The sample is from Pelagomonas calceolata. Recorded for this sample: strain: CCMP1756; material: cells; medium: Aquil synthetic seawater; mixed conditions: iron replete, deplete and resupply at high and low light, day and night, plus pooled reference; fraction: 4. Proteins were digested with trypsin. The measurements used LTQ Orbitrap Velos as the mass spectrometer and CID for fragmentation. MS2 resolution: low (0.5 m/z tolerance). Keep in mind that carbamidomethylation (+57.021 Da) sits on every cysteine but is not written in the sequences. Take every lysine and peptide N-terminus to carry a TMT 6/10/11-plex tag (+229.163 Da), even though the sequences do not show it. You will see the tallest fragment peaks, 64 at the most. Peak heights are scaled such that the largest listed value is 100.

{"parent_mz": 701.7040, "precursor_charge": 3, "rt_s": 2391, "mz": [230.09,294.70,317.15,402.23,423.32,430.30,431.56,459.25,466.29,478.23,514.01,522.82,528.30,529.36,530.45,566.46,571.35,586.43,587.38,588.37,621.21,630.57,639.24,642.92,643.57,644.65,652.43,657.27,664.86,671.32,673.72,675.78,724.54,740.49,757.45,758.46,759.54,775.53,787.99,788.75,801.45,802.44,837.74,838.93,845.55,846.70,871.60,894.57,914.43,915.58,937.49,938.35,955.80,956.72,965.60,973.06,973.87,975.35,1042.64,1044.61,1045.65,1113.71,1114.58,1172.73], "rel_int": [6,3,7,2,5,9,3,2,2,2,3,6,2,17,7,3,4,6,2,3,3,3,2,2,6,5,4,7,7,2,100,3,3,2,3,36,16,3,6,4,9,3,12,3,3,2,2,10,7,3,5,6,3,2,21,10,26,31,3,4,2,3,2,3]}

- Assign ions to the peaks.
  459.25 [y3 +QRR], 588.37 [y4 +E], 673.72 [y11++], 787.99 [y14++ +GGD], 837.74 [y15++ +V], 317.15 [b1 +S], 430.30 [b2 +I], 529.36 [b3 +V], 586.43 [b4 +G], 845.55 [b7 +GDS], 1044.61 [b9 +QA], 522.82 [b9++], 1172.73 [b10 +Q], 571.35 [y4-NH3], 801.45 [y6-NH3], 740.49 [b6-H2O], 402.23 [a2], 758.46 [b6 or b13++], 587.38 [b4 iso1], 802.44 [y6-NH3 iso1], 1045.65 [b9 iso1]

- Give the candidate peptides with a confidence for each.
  SIVGGDSQAQLTEEQRR [0.99]

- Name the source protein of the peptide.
  histone acetyltransferase (PECAL_5P09790, A0A8J2ST16), residues 1189 to 1205.

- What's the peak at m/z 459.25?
  The annotation at m/z 459.25 is y3, which stands for the last 3 residues (QRR), charge 1+.

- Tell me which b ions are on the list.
  b1, b2, b3, b4, b7, b9 and b10.